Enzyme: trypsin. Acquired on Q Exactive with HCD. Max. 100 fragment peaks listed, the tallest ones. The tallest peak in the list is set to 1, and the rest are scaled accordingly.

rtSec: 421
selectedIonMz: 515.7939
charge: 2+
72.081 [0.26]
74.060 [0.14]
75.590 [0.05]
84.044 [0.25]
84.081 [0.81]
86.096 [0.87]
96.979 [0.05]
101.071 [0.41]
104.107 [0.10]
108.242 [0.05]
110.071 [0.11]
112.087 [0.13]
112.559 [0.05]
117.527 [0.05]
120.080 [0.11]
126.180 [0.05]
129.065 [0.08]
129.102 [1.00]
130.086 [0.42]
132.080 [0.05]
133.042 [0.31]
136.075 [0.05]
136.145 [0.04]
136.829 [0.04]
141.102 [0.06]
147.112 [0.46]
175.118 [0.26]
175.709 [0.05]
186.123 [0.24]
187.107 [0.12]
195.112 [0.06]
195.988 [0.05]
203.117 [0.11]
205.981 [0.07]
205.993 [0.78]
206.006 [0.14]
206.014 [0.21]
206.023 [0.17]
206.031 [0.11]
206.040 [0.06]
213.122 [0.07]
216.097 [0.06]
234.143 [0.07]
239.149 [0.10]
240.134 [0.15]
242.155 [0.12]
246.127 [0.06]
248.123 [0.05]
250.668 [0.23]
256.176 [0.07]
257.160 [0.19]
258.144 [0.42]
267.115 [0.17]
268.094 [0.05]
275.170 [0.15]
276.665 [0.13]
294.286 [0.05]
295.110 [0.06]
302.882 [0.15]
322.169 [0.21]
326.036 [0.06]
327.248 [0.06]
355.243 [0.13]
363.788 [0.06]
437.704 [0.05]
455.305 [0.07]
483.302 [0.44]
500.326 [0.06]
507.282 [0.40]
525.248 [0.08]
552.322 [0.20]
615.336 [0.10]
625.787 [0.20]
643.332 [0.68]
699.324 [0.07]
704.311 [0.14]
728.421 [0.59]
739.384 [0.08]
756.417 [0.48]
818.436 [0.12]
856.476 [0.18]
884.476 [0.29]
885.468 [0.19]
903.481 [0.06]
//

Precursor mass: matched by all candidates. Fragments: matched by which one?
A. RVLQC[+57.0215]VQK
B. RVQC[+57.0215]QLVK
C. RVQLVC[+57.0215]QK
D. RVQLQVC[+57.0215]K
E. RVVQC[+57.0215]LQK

Answer E: RVVQC[+57.0215]LQK. Count of matched b and y ions: 5 for A, 3 for B, 5 for C, 3 for D and 10 for E.

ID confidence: very strong
Peak annotations:
129.102 y1-H2O
86.096 imm(L/I)
84.081 imm(K-NH3)
643.332 b5
728.421 a6
756.417 b6
147.112 y1
483.302 b4
258.144 y2-NH3
130.086 y1-NH3
101.071 imm(Q)
507.282 precursor-NH3++
133.042 imm(C(cam))
884.476 b7
72.081 imm(V)
84.044 imm(Q-NH3)
322.169 b5++
257.160 y2-H2O
856.476 a7
275.170 y2
355.243 b3
112.087 imm(R-NH3)
242.155 b4++
615.336 a5
239.149 b2-NH3
739.384 b6-NH3
256.176 b2
455.305 a4
327.248 a3